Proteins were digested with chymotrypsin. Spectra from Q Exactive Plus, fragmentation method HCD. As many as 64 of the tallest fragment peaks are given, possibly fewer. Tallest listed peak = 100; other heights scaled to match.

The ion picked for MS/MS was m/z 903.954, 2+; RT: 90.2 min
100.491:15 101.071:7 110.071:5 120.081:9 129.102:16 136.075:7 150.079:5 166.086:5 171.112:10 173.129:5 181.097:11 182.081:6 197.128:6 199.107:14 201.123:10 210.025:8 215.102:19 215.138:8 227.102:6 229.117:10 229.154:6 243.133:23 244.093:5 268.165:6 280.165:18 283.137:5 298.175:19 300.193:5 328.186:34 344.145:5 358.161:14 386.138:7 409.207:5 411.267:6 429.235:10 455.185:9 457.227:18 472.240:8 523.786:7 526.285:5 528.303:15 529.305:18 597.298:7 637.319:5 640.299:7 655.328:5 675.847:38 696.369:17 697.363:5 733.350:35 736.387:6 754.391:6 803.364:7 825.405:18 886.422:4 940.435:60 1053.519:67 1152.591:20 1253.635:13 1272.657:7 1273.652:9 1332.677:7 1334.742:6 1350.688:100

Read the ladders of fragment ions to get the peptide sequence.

The precursor ion at m/z 903.954 carries charge 2+, so its neutral mass is 1805.893 Da.

y ladder, read from the C-terminal end, beginning with water plus a proton (19.018):
y1 182.081: +163.063 = Y
y ion 597.298: +415.217 = an unresolved gap
y ion 696.369: +99.071 = V
y ion 825.405: +129.036 = E
y ion 940.435: +115.030 = D
y ion 1053.519: +113.084 = L/I
y ion 1152.591: +99.072 = V
y ion 1253.635: +101.044 = T
y ion 1350.688: +97.053 = P
What is left from the last y ion to MH+: 456.21 = an unresolved gap

In the b series, reading runs from the N-terminus and begins at a proton (1.007):
b2 215.102: +214.095 = a gap consistent with D + V
b3 328.186: +113.084 = L/I
b4 457.227: +129.041 = E
b6 655.328: +198.101 = a gap consistent with P + T
b7 754.391: +99.063 = V

What the steps support is <214.095>LEPTVLDEV<415.217>Y; they leave the rest open. I and L are not distinguished.

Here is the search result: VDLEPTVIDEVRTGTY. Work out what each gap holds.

Gap 214.095 -> VD (214.095)
Gap 415.217 -> RTGT (415.218)
Total: 1805.905 Da calculated, 1805.893 Da from the precursor.

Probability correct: 99%
Matched peaks:
  136.075 immonium Y
  171.112 int(PT-CO)
  173.129 int(TV-CO)
  181.097 int(PT-H2O)
  182.081 y1
  199.107 int(PT)
  201.123 int(TV)
  215.102 b2
  215.138 int(LE-CO)
  227.102 int(EP)
  229.117 int(DL)
  243.133 int(LE)
  280.165 int(PTV-H2O)
  298.175 int(PTV)
  300.193 a3
  328.186 b3
  344.145 int(DEV)
  358.161 int(DLE)
  429.235 a4
  457.227 b4
  526.285 int(PTVID)
  597.298 y5
  637.319 b6-H2O
  655.328 b6
  675.847 y12++
  696.369 y6
  736.387 b7-H2O
  754.391 b7
  825.405 y7
  940.435 y8
  1053.519 y9
  1152.591 y10
  1253.635 y11
  1332.677 y12-H2O
  1350.688 y12